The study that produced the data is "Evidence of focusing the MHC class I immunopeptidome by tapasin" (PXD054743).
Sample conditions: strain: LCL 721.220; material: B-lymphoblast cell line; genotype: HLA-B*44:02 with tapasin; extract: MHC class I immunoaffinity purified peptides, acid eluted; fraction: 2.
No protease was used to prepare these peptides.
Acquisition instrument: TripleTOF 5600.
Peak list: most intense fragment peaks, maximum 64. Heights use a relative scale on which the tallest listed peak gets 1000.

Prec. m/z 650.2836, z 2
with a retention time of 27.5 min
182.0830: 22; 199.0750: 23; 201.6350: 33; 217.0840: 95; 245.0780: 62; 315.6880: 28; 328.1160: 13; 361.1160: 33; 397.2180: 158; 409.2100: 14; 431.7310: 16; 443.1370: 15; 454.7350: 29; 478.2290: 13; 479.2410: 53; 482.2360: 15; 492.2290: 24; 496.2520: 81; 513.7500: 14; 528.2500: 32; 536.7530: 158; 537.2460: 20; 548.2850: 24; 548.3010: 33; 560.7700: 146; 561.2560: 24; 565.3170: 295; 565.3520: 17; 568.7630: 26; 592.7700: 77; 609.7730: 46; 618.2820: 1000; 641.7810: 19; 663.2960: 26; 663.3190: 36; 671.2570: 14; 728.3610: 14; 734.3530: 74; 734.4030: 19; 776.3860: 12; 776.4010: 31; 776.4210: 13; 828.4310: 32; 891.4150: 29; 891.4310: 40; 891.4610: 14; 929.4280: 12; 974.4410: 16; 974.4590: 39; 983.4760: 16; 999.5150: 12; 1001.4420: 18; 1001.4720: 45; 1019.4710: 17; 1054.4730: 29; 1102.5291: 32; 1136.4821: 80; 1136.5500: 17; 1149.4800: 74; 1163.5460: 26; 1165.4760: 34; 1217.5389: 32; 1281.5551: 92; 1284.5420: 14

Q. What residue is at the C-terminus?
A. Tyrosine, Y.

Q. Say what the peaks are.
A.
ion	m/z
y1 +Y	182.0830
y4 +RRA	565.3170
y6^2+ +LD	397.2180
y7^2+ +D	454.7350
y8^2+ +M(+15.99)	528.2500
y9^2+ +E	592.7700
b2 +DE	245.0780
y4-NH3	548.3010
y5-NH3	663.3190
y6-NH3	776.4010
y7-NH3	891.4310
y8-CH4SO^2+	496.2520
y9-CH4SO^2+	560.7700
b3-CH4SO	328.1160
b4-CH4SO	443.1370
a2	217.0840
precursor-CH4SO^2+	618.2820
precursor-NH3^2+	641.7810

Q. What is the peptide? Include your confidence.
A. DEM(+15.99)DLDRRAY
Est. probability: 0.99

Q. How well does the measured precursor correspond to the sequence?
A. The calculated m/z equals 650.2853; accordingly, the error equals -2.7 ppm.